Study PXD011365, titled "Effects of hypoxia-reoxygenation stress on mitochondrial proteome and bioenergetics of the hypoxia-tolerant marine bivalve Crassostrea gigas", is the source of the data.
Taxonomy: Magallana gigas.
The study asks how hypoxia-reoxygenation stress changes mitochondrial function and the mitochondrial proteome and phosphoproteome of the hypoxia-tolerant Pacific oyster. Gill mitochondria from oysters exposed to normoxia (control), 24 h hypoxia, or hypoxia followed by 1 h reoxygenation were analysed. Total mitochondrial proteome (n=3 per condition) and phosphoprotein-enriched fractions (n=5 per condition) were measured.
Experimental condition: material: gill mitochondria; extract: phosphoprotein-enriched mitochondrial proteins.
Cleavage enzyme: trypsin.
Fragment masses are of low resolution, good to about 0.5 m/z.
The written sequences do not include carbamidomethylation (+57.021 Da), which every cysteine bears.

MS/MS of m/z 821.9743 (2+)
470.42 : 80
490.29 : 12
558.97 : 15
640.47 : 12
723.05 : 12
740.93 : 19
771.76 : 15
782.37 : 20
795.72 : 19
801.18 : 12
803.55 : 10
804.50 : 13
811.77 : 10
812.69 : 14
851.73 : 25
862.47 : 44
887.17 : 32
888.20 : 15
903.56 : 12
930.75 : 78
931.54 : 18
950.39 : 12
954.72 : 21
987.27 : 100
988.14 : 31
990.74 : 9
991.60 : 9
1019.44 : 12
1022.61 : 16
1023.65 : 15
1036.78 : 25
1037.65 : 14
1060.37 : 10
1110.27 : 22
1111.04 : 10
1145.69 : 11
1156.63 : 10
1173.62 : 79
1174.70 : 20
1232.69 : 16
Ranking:
- VVVISDNFEGIPLIK: 90%
Calculated monoisotopic mass: 1641.9342 Da | Explained intensity: 27% | Backbone bonds with an ion: 6 of 14 | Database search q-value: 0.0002 | Neutral mass: 1641.934 Da
Marked peaks:
  470.42 y(4)+
  640.47 y(6)+
  723.05 y(13)++
  1060.37 b(10)+
  1145.69 y(10)+
  1156.63 b(11)-NH3+
  1173.62 b(11)+
  1174.70 b(11)+ isotope
  1232.69 y(11)+